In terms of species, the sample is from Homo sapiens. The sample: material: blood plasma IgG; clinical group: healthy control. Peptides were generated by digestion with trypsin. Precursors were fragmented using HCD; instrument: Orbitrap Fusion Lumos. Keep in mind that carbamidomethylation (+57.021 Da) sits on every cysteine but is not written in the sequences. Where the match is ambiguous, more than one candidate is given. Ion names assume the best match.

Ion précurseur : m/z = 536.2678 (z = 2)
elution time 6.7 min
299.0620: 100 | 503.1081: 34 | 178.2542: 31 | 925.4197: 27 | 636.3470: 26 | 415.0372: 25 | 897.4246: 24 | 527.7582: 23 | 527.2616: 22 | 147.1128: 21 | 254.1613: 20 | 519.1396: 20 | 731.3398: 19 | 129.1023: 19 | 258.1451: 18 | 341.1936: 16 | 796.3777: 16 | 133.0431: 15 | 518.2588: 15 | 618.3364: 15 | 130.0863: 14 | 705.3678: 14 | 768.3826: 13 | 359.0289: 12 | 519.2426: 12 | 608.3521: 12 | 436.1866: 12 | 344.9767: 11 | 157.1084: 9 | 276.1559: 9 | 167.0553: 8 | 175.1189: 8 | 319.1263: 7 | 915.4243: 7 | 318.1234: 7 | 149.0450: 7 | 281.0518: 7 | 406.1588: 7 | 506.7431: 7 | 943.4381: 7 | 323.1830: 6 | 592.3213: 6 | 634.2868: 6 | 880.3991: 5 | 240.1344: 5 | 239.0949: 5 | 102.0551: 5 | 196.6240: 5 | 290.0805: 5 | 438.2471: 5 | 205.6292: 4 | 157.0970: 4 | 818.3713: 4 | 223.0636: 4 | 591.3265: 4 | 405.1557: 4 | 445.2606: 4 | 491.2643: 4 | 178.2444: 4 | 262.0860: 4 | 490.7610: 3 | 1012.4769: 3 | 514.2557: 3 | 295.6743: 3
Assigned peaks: 147.11 y(1), 276.16 y(2), 436.19 y(3), 634.29 y(5), 731.34 y(6), 818.37 y(7), 915.42 y(8), 254.16 b(2), 341.19 b(3), 438.25 b(4), 636.35 b(6), 796.38 b(7), 925.42 b(8), 129.10 y(1)-H2O, 130.09 y(1)-NH3, 258.15 y(2)-H2O, 323.18 b(3)-H2O, 618.34 b(6)-H2O, 608.35 a(6), 768.38 a(7), 897.42 a(8), 527.26 precursor-H2O^2, 527.76 precursor-NH3^2, 102.06 imm E, 133.04 imm C(cam)
Candidate: RPSPPTCEK [secure, 99%]
Formula: C44H74N14O15S
Monoisotopic mass: 1070.5179 Da
Error: +3.0 ppm
Share of listed intensity explained: 47%
Organism: Homo sapiens
Observed mass: 1070.521 Da
Order taken from the database: P5-T6